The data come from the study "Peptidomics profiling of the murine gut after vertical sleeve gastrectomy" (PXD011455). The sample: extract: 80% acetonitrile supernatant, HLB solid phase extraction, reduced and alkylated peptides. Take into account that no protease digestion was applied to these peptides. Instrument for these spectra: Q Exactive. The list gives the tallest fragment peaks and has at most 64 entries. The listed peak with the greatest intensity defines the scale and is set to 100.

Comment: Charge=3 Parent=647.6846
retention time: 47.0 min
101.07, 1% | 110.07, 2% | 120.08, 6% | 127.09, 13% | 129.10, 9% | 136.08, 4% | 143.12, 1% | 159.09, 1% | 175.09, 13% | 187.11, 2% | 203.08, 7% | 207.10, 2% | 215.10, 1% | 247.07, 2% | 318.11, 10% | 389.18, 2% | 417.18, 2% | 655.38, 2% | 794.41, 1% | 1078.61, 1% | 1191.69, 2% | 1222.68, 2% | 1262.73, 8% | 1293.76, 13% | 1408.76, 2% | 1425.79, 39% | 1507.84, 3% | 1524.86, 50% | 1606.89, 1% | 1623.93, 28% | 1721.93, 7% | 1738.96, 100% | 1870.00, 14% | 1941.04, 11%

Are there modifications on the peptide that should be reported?
No, none.

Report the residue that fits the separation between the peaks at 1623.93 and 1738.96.
Difference 115.03, in line with aspartate (D) (residue mass 115.03).

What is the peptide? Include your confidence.
AMDVVYALKRQGRTLYG
Estimated probability: 0.99

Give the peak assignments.
| m/z | ion |
|---|---|
| 136.08 | Imm-Y |
| 175.09 | a2 |
| 187.11 | internal-DV-CO |
| 203.08 | b2 |
| 215.10 | internal-DV |
| 247.07 | internal-MD |
| 318.11 | b3 |
| 389.18 | a4 |
| 417.18 | b4 |
| 794.41 | y7 |
| 1078.61 | y9 |
| 1191.69 | y10 |
| 1262.73 | y11 |
| 1408.76 | y12-NH3 |
| 1425.79 | y12 |
| 1507.84 | y13-NH3 |
| 1524.86 | y13 |
| 1623.93 | y14 |
| 1721.93 | y15-NH3 |
| 1738.96 | y15 |
| 1870.00 | y16 |
| 1941.04 | precursor |